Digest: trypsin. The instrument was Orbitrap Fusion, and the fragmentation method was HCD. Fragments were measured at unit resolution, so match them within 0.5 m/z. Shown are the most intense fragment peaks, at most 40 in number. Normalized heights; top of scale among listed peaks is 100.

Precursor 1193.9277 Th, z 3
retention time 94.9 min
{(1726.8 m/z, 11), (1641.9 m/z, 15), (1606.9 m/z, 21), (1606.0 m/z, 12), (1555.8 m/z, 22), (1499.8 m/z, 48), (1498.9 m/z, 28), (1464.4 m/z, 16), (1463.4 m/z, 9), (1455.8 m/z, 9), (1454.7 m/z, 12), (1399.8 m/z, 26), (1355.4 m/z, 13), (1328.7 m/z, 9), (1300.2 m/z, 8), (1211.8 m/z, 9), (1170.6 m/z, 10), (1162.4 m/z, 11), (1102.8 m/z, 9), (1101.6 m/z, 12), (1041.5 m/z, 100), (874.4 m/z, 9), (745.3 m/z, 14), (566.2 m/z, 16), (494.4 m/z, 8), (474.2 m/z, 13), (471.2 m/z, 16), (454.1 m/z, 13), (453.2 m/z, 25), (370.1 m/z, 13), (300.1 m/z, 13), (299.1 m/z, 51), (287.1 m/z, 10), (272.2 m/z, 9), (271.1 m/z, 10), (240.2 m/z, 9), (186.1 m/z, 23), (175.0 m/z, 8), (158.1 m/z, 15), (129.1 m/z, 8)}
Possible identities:
1) NALATIAQAQEESLGDNKPADDLLNLEGVDRDLA: 90%
Modifications: none; Bonds covered: 13 of 33; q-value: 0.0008; Neutral mass: 3578.761 Da; Order not shown by the fragments: N1-A2, Q8-E12, S13-N17, K18-L24, G28-D30, R31-A34
Matched peaks: b3 299.1; y28 2+ 1498.9; b5-H2O 453.2; b2 186.1; y29 2+ 1555.8; b6-H2O 566.2; b5 471.2; a2 158.1; y7 745.3; y4 474.2; b4 370.1; y10 1101.6; y30 2+ 1606.0; b17 1726.8; y22 2+ 1170.6; a3 271.1; y27 2+ 1463.4; y10 isotope 1102.8; y8 874.4; y9 2+ 494.4